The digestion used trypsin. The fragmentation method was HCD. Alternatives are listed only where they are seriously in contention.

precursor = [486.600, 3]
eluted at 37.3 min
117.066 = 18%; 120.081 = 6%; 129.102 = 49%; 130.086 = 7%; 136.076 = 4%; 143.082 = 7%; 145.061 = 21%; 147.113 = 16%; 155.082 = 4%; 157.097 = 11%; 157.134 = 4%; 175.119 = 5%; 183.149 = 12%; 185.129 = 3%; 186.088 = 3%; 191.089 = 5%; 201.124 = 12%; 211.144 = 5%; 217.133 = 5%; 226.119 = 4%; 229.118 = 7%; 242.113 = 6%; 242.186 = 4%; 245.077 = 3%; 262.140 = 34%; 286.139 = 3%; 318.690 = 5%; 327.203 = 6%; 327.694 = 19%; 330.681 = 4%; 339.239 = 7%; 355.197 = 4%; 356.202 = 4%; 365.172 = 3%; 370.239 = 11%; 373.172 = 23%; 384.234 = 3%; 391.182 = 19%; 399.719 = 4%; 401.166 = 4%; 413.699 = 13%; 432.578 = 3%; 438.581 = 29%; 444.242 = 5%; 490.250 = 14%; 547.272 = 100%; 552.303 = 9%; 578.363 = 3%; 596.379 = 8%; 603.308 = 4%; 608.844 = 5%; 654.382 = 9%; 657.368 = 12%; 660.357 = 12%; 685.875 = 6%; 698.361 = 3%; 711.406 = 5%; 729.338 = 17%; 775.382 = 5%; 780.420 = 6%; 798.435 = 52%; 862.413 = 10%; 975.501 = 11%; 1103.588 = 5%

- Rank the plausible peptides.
  SGPLKLSDIGVEDK (0.99)

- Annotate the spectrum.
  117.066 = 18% a2; 120.081 = 6% unknown; 129.102 = 49% y1-H2O; 130.086 = 7% y1-NH3; 136.076 = 4% unknown; 143.082 = 7% unknown; 145.061 = 21% b2; 147.113 = 16% y1; 155.082 = 4% internal-GP; 157.097 = 11% internal-GV; 157.134 = 4% unknown; 175.119 = 5% unknown; 183.149 = 12% internal-PL-CO; 185.129 = 3% unknown; 186.088 = 3% unknown; 191.089 = 5% unknown; 201.124 = 12% internal-LS; 211.144 = 5% internal-PL; 217.133 = 5% unknown; 226.119 = 4% unknown; 229.118 = 7% internal-DI; 242.113 = 6% b3; 242.186 = 4% internal-LK; 245.077 = 3% internal-ED; 262.140 = 34% y2; 286.139 = 3% internal-DIG; 318.690 = 5% unknown; 327.203 = 6% a4; 327.694 = 19% unknown; 330.681 = 4% y6²⁺; 339.239 = 7% internal-PLK; 355.197 = 4% b4; 356.202 = 4% unknown; 365.172 = 3% unknown; 370.239 = 11% unknown; 373.172 = 23% y3-H2O; 384.234 = 3% unknown; 391.182 = 19% y3; 399.719 = 4% b8²⁺; 401.166 = 4% internal-GVED; 413.699 = 13% unknown; 432.578 = 3% unknown; 438.581 = 29% y12³⁺; 444.242 = 5% internal-KLSD; 490.250 = 14% y4; 547.272 = 100% y5; 552.303 = 9% y10²⁺; 578.363 = 3% b6-H2O; 596.379 = 8% b6; 603.308 = 4% unknown; 608.844 = 5% y11²⁺; 654.382 = 9% internal-PLKLSD; 657.368 = 12% y12²⁺; 660.357 = 12% y6; 685.875 = 6% y13²⁺; 698.361 = 3% unknown; 711.406 = 5% unknown; 729.338 = 17% unknown; 775.382 = 5% y7; 780.420 = 6% b8-H2O; 798.435 = 52% b8; 862.413 = 10% y8; 975.501 = 11% y9; 1103.588 = 5% y10